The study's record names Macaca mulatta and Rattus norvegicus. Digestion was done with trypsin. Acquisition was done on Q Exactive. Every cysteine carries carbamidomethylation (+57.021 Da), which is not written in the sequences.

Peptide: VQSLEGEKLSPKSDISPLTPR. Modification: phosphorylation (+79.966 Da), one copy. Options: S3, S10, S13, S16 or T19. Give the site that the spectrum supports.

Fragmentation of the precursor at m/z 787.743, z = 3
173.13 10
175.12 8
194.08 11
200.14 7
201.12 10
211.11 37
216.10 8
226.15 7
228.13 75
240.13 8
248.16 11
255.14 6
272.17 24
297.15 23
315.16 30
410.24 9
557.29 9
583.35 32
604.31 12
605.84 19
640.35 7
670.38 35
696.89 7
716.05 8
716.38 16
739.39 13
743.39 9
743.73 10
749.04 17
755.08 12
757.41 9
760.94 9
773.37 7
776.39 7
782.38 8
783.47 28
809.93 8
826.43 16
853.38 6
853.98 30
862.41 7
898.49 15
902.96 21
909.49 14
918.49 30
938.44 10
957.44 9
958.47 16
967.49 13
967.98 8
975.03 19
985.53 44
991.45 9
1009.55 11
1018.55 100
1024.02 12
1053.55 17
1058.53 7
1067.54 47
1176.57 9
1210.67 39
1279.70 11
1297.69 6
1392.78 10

Evidence: y11++ at 605.84, y9 at 985.53 and y11 at 1210.67. Fits S10. Does not fit S13. For y6 at 670.38, y9 at 985.53 and y11 at 1210.67, S10 gives a match and placement on S16 gives none. Supporting ion data: b3 at 315.16, y16++ at 902.96 and y18++ at 1024.02. Fit: S10, not S3. VQSLEGEKLS[Phospho]PKSDISPLTPR, with S10 as the site.

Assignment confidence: high, 99%
Fragment assignments:
mz,ion
173.13,internal SL-CO
175.12,y1
200.14,a2
201.12,internal SL
211.11,b2-NH3
216.10,internal QS
226.15,internal PK
228.13,b2
255.14,y2-NH3
272.17,y2
297.15,b3-H2O
315.16,b3
410.24,b4-H2O
557.29,b5
583.35,y5
605.84,y11++
640.35,y12-H3PO4++
670.38,y6
696.89,y13-H3PO4++
755.08,prec-H3PO4+++
760.94,y14-H3PO4++
783.47,y7
809.93,y14++
898.49,y8
902.96,y16++
918.49,y17-H3PO4++
958.47,y17-H2O++
975.03,y18-H3PO4++
985.53,y9
1018.55,y19-H3PO4++
1024.02,y18++
1053.55,b10-H3PO4
1058.53,y19-H2O++
1067.54,y19++
1210.67,y11
1279.70,y12-H3PO4
1392.78,y13-H3PO4